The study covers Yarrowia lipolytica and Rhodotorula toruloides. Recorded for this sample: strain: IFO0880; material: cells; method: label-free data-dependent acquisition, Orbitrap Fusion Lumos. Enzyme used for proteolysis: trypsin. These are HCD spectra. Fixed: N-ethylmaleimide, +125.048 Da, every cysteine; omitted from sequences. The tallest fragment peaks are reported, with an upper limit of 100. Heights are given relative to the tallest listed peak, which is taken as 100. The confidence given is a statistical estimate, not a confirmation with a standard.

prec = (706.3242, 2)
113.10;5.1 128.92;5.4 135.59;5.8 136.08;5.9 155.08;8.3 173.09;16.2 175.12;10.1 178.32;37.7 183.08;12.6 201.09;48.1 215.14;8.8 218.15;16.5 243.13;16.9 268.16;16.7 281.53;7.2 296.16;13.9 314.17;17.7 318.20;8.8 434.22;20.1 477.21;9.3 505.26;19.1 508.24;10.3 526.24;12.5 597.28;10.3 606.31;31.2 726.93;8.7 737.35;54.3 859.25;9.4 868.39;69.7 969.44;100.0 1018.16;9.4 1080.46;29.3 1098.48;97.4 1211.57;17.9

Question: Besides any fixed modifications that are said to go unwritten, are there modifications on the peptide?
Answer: No, there is none to report.

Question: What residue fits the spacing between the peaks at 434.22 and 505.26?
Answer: The residue matching the gap of 71.04 is alanine (A), residue mass 71.04.

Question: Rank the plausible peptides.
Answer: EAIETMMTATDAK 99%

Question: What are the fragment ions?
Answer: a2 (173.09) | b2-18 (183.08) | b2 (201.09) | y2 (218.15) | IE internal (243.13) | b3-18 (296.16) | b3 (314.17) | y4 (434.22) | y5 (505.26) | y11-18^2+ (597.28) | y6 (606.31) | y7 (737.35) | y8 (868.39) | y9 (969.44) | y10-18 (1080.46) | y10 (1098.48) | y11 (1211.57)